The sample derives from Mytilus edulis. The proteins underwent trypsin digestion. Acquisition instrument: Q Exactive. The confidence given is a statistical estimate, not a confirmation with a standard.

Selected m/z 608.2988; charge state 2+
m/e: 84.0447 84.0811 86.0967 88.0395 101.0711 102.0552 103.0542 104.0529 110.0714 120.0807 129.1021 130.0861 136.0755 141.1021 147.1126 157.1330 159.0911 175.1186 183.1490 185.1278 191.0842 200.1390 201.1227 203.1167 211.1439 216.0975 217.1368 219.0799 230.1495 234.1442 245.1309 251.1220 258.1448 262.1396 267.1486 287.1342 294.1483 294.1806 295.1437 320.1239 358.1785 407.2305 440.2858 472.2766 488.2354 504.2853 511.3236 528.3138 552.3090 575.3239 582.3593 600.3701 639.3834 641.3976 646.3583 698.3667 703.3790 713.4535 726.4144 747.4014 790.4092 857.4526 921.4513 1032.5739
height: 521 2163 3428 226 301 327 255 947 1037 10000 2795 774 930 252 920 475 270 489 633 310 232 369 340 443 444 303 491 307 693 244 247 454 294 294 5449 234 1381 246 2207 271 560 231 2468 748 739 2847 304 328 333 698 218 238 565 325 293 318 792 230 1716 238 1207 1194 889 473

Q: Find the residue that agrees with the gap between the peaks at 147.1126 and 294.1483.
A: The step is 147.0357; methionine (M) with oxidation has residue mass 147.0354 and matches it.

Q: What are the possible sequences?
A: FFMSGAAPIM[Oxidation]K
Probability: 99%

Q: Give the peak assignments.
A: 147.1126 [y1], 294.1483 [y2], 407.2305 [y3], 504.2853 [y4], 575.3239 [y5], 646.3583 [y6], 703.3790 [y7], 790.4092 [y8], 921.4513 [y9], 295.1437 [b2], 129.1021 [y1-H2O], 130.0861 [y1-NH3], 230.1495 [y2-CH4SO], 440.2858 [y4-CH4SO], 511.3236 [y5-CH4SO], 582.3593 [y6-CH4SO], 639.3834 [y7-CH4SO], 726.4144 [y8-CH4SO], 857.4526 [y9-CH4SO], 267.1486 [a2], 183.1490 [int PI-CO], 191.0842 [int MS-CO], 211.1439 [int PI], 216.0975 [int SGA], 219.0799 [int MS], 287.1342 [int SGAA], 358.1785 [int PIM[Oxidation]], 84.0811 [immonium K-NH3], 86.0967 [immonium L/I], 104.0529 [immonium M], 120.0807 [immonium F]
Likely co-fragmented peptide: IADGFLKPIDK, charge 2, m/z 608.85; its peaks: 185.1278 [b2], 262.1396 [y2], 472.2766 [y4], 600.3701 [y5], 713.4535 [y6], 1032.5739 [y9]